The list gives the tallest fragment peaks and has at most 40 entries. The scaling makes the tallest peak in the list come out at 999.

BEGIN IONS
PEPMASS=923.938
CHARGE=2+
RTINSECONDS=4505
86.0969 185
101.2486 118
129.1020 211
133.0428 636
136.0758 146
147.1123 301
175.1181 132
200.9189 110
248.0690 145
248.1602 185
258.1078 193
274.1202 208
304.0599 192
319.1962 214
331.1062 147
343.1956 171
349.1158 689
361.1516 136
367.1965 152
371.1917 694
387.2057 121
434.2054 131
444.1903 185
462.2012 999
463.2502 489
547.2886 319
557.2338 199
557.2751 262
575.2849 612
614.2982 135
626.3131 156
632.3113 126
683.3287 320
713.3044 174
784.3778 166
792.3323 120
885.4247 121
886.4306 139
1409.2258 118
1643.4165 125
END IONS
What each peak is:
147.1123,y1 +K
248.1602,y2 +T
319.1962,y3 +A
463.2502,y5 +GS
626.3131,y6 +Y
683.3287,y7 +G
784.3778,y8 +T
885.4247,y9 +T
349.1158,b3 +TSC[+57.0215]
462.2012,b4 +L
575.2849,b5 +L
632.3113,b6 +G
792.3323,b7 +C[+57.0215]
129.1020,y1-H2O
331.1062,b3-H2O
444.1903,b4-H2O
557.2751,b5-H2O
614.2982,b6-H2O
434.2054,a4
547.2886,a5
248.0690,internal SC[+57.0215]
274.1202,internal C[+57.0215]L
361.1516,internal SC[+57.0215]L
387.2057,internal C[+57.0215]LL
86.0969,imm(L/I)
133.0428,imm(C(cam))
136.0758,imm(Y)
ID: TSC[+57.0215]LLGC[+57.0215]GITTGYGSATK
Confidence: 99%
Other candidates: -
Elemental formula: C76H127N21O28S2; Protein's organism: Cryptococcus neoformans; Precursor neutral mass: 1845.861 Da

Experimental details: organism=Cryptococcus neoformans VNI. Sample conditions: strain: clinical isolate 2807 (VNI); material: cytoplasmic protein extract of yeast cells; medium: minimal medium. Digestion protease: trypsin. Measurements were performed with Q Exactive HF as the instrument.